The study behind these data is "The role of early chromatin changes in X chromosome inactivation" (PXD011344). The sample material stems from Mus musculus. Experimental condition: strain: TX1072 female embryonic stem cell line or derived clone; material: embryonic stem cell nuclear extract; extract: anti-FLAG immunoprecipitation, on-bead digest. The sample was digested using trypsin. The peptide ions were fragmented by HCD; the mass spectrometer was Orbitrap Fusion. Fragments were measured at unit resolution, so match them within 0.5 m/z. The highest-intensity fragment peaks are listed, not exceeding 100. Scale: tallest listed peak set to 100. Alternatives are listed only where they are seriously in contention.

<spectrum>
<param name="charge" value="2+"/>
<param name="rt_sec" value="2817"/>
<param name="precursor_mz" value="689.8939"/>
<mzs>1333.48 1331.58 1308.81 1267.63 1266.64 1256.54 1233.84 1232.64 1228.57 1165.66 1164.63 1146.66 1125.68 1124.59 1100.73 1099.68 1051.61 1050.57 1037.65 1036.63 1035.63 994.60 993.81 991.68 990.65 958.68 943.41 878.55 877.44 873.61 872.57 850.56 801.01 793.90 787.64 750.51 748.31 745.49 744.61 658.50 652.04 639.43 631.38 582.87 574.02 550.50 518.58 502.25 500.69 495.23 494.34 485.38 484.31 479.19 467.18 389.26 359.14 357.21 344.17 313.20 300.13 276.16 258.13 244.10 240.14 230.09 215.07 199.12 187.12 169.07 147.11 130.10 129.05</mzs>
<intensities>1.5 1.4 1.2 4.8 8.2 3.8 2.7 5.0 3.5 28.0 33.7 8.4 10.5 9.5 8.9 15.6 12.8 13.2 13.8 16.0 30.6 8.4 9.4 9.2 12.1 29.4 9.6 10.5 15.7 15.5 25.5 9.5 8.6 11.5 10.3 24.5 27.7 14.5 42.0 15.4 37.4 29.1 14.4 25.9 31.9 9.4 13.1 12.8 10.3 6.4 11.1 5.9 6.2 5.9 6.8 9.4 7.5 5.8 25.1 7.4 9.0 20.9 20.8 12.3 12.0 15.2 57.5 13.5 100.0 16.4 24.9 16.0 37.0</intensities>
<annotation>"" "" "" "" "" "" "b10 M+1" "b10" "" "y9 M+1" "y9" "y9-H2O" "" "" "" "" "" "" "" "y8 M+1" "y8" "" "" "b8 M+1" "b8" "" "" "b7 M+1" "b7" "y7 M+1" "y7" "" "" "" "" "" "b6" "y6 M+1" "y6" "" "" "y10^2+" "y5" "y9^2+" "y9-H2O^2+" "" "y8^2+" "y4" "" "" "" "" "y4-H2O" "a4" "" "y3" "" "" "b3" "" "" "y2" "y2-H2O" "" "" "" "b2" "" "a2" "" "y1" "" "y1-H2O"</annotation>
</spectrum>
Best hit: TLEYKIEILEK
Match confidence: high
Monoisotopic mass: 1377.7755 Da; Cleavages seen: 10 of 10; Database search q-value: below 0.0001; From protein: Kinesin-like protein KIF23 (Kif23, E9Q5G3); Protein positions: 568-578; Organism: Mus musculus; Precursor neutral mass: 1377.773 Da; Residues whose order the peaks leave open: none